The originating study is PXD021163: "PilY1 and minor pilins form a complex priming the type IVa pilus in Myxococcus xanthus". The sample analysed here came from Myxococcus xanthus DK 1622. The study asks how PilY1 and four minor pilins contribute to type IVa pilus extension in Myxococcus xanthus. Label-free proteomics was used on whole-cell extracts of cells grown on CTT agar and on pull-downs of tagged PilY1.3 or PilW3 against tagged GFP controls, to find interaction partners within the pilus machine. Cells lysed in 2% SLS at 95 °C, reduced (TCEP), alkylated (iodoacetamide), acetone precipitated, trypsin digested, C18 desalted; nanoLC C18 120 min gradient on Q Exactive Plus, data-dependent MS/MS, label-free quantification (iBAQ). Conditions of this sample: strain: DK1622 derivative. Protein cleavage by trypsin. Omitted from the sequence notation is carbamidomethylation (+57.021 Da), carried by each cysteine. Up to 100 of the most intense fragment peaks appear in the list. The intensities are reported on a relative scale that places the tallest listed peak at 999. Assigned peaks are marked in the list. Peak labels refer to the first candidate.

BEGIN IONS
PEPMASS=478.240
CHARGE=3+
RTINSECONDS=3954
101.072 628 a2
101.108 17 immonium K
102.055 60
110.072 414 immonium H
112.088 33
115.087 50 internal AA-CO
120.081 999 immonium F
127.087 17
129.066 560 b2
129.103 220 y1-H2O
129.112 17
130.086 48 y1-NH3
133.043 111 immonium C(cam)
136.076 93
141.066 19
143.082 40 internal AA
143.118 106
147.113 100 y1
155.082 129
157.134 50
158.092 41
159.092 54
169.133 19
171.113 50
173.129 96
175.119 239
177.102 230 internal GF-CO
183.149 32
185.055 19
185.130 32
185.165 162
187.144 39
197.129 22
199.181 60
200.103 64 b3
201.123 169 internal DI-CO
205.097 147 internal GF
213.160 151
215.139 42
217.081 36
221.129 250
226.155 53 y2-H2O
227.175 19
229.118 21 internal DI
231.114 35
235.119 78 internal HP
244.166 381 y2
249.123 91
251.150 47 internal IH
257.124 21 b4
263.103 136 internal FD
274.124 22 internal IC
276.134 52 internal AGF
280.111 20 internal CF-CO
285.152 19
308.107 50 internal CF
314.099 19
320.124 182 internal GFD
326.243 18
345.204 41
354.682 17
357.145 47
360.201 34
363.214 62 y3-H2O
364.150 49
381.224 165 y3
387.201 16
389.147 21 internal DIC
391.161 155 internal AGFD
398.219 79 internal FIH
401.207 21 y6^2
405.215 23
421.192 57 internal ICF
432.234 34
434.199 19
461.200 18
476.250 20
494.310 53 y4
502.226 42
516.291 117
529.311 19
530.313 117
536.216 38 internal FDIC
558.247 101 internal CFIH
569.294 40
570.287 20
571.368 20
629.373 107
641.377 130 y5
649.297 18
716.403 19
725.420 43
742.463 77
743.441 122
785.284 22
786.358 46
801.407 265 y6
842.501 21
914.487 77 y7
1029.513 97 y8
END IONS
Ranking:
1. GAAGFDICFIHPK - very high, 99%
PTMs: only the fixed ones
Chemical formula: C66H97N17O17S
Monoisotopic mass: 1431.6969 Da
Bond coverage: 11 of 12
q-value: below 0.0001
Protein: VOC domain-containing protein (MXAN_3575, Q1D6F8)
Residues: 139-151
Protein's organism: Myxococcus xanthus
Precursor neutral mass: 1431.698 Da
Order not shown by the fragments: G1-A2